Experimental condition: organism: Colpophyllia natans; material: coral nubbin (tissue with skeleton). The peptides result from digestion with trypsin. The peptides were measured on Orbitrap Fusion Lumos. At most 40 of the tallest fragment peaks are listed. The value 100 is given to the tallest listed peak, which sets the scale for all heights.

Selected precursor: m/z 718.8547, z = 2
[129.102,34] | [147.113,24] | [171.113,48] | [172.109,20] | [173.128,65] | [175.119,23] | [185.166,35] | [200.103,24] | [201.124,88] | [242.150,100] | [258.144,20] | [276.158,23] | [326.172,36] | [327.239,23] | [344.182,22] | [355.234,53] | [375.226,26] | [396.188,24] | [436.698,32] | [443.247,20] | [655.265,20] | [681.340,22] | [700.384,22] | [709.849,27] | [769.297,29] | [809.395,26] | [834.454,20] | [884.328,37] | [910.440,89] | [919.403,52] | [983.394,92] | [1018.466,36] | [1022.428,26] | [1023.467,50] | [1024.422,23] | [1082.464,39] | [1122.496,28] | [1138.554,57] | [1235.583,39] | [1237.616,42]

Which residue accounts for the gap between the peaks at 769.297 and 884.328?
Subtraction gives 115.031, which matches the residue mass of aspartate (D) (115.027).

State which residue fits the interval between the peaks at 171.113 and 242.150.
For a gap of 71.037, the match is alanine (A), with residue mass 71.037.

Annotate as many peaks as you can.
129.102 is y1-H2O; 147.113 is y1; 171.113 is b2; 242.150 is b3; 327.239 is a4; 355.234 is b4; 709.849 is prec-H2O²⁺; 769.297 is y7; 884.328 is y8; 983.394 is y9; 1018.466 is y10-CH4SO; 1082.464 is y10

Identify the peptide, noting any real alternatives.
1) VAALVVDNGSGM[Oxidation]C[Carbamidomethyl]K [99%]

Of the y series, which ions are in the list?
y1, y7, y8, y9 and y10.

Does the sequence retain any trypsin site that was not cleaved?
Missed cleavages: none.